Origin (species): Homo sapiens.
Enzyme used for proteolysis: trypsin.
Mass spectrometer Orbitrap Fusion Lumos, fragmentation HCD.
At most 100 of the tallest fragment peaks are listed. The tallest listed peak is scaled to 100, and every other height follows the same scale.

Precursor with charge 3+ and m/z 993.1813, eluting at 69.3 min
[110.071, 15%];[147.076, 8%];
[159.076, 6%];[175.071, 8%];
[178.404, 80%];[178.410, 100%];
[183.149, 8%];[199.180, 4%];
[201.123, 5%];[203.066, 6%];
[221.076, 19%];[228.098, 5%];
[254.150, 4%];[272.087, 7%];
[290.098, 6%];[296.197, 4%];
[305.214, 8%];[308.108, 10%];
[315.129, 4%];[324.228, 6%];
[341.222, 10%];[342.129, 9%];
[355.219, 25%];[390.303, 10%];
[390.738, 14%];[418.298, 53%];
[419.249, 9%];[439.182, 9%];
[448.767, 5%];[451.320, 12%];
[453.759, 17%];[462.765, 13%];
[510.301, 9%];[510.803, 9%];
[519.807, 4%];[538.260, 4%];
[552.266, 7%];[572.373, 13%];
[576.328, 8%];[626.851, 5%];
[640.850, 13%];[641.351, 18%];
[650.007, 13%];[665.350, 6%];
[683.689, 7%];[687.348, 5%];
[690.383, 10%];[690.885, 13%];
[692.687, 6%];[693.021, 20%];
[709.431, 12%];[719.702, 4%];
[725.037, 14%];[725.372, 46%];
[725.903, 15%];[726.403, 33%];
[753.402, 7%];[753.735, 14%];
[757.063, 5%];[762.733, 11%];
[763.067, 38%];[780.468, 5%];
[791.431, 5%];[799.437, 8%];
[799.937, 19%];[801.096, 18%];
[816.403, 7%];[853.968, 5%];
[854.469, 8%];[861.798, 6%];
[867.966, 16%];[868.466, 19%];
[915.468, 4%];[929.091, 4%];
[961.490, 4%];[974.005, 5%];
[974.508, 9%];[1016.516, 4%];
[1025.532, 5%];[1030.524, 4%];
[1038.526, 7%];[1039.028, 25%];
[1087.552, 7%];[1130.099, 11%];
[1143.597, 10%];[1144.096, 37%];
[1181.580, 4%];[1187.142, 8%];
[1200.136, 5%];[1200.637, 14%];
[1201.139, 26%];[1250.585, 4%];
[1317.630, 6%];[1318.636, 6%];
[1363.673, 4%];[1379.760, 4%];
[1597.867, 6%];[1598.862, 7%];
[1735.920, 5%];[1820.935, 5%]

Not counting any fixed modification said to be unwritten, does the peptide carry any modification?
Yes, specifically a TMTpro tag on the N-terminus.

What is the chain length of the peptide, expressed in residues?
26 residues in total.

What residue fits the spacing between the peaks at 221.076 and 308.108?
Here the gap is 87.032, a match for serine (S) with its residue mass of 87.032.

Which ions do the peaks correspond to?
y2 +SD at 221.076; y3 +S at 308.108; b1 +[TMTpro]-L at 418.298; b3 +PG at 572.373; b4 +H at 709.431; b4^2 at 355.219; b5 +A at 780.468; b5^2 at 390.738; b6^2 +G at 419.249; b7^2 +S at 462.765; b9^2 +IN at 576.328; b10^2 +E at 640.850; b11 +V at 1379.760; b11^2 at 690.383; b12^2 +A at 725.903; b13 +F at 1597.867; b13^2 at 799.437; b14^2 +H at 867.966; b16^2 +PD at 974.005; b17^2 +E at 1038.526; b19^2 +PI at 1143.597; b20^2 +I at 1200.136; y2-18 at 203.066; y3-18 at 290.098; b7-18^2 at 453.759; b8-18^2 at 510.301; a1 at 390.303; int PII at 324.228; int PDE at 342.129; int PDEP at 439.182; int PDEPI at 552.266; int PDEPII at 665.350; Imm-H at 110.071; intact tag at 305.214; b8-18^2 M+1 at 510.803; b10^2 M+1 at 641.351; b11^2 M+1 at 690.885; b14^2 M+1 at 868.466; b16^2 M+1 at 974.508; b20^2 M+1 at 1200.637; b20^2 M+2 at 1201.139; b13 M+1 at 1598.862

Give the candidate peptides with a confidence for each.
{"[TMTpro]-LPGHAGSINEVAFHPDEPIIISASSD": 0.99}

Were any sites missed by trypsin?
It has none.

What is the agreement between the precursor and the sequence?
The deviation from the calculated m/z of 993.1791 is +2.3 ppm.